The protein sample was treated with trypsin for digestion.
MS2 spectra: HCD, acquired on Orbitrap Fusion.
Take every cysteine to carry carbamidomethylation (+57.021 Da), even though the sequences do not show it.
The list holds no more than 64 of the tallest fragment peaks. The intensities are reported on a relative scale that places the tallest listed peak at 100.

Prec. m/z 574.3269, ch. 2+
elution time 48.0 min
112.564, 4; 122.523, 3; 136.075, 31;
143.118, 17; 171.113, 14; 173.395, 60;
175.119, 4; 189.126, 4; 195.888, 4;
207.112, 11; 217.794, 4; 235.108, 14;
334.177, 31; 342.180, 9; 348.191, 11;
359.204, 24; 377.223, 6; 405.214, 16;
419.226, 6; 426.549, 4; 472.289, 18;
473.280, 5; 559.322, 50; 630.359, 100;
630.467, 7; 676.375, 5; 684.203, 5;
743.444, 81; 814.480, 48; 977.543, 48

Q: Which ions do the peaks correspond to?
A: 630.36 = y6, 743.44 = y7, 559.32 = y5, 814.48 = y8, 977.54 = y9, 334.18 = b3, 136.08 = immonium Y, 359.20 = y3, 472.29 = y4, 143.12 = a2, 405.21 = b4, 171.11 = b2, 235.11 = internal YA, 207.11 = internal YA-CO, 348.19 = internal YAL, 342.18 = y3-NH3, 676.38 = b7, 175.12 = y1

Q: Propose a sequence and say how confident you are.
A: AVYALASLPSR (0.99)